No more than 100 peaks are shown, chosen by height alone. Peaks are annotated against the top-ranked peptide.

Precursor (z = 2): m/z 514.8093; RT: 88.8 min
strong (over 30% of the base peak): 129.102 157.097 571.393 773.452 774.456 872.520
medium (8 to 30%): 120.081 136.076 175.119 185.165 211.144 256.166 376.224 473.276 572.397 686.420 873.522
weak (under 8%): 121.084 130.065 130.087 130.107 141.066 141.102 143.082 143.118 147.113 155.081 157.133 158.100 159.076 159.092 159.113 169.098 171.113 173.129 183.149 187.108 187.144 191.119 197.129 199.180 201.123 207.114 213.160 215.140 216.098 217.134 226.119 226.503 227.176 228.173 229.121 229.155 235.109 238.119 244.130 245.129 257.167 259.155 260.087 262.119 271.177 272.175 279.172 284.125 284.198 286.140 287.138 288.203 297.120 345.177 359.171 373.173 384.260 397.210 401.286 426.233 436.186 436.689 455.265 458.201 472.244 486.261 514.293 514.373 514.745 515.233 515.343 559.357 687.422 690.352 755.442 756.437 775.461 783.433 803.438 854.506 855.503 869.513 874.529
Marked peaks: y1 +R = 175.119 | y2 +I = 288.203 | y3 +I = 401.286 | y5 +GL = 571.393 | y6 +D = 686.420 | y7 +S = 773.452 | y8 +V = 872.520 | b1 +[+43.0058]-L = 157.097 | b2 +V = 256.166 | b8 = 854.506 | y2-NH3 = 271.177 | y3-NH3 = 384.260 | y7-H2O = 755.442 | a1 = 129.102 | a2 = 228.173 | GL-CO internal = 143.118 | VS-CO internal = 159.113 | VS-H2O internal = 169.098 | GL internal = 171.113 | VS internal = 187.108 | LI-CO internal = 199.180 | LI internal = 227.176 | SDG internal = 260.087 | GLI internal = 284.198 | DGL internal = 286.140 | SDGL internal = 373.173 | a1 13C = 130.107 | b1 13C = 158.100 | b2 13C = 257.167 | y5 13C = 572.397 | y6 13C = 687.422 | y7 13C = 774.456 | y7 13C2 = 775.461 | b8 13C = 855.503 | y8 13C = 873.522 | y8 13C2 = 874.529
Best candidate: [+43.0058]-LVSDGLIIR, probability 85%
Mods: carbamylation on the N-terminus
Elemental formula: C45H81N13O14
Calculated monoisotopic mass: 1027.6026 Da
Precursor error: +1.4 ppm
Intensity explained: 67%
Bonds covered: 7 of 8
Neutral mass: 1027.604 Da
Stretches of unproven order: G5-L6

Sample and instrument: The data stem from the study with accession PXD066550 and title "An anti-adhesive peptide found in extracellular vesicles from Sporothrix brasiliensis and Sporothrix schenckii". Derived from Sporothrix sp. Extracellular vesicles were isolated from two sporotrichosis agents, Sporothrix brasiliensis and Sporothrix schenckii, grown on solid medium, and their protein cargo was characterised by label-free proteomics to find shared and species-specific components. Three biological replicates per species were run, mostly in technical duplicate. Digest: trypsin. The spectra come from Orbitrap Exploris 480, and fragmentation was by HCD.